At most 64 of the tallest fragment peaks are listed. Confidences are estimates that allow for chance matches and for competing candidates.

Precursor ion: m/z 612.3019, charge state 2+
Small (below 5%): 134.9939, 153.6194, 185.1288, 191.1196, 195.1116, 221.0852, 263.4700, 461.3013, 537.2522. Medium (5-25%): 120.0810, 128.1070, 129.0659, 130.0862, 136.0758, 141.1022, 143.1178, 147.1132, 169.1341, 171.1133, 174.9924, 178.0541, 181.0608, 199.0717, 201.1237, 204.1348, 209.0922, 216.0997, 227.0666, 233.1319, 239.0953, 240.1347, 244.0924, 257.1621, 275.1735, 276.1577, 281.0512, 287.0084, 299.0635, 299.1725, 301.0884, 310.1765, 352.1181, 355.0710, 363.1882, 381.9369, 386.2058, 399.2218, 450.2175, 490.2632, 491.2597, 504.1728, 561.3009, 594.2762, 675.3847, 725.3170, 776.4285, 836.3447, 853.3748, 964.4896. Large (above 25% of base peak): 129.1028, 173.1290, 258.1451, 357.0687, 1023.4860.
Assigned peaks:
m/z 147.1132: y1
m/z 276.1577: y2
m/z 363.1882: y3
m/z 450.2175: y4
m/z 537.2522: y5
m/z 594.2762: y6
m/z 725.3170: y7
m/z 853.3748: y8
m/z 1023.4860: y10
m/z 201.1237: b2
m/z 258.1451: b3
m/z 129.1028: y1-H2O
m/z 130.0862: y1-NH3
m/z 836.3447: y8-NH3
m/z 240.1347: b3-H2O
m/z 173.1290: a2
m/z 143.1178: internal GL-CO
m/z 171.1133: internal GL
m/z 299.1725: internal GLQ
Putative peptide: TVGLQMGSSSEK
Posterior probability: 0.99
Modifications: none | Precursor error: +2.4 ppm | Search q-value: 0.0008 | Observed mass: 1222.589 Da | Stretches of unproven order: T1-V2

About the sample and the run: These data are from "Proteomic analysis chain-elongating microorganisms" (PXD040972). Sample conditions: organism: Clostridium kluyveri-dominated enrichment culture; material: cell pellet; medium: mineral medium. The digest was prepared with trypsin. MS instrument: Q Exactive | fragmentation: HCD.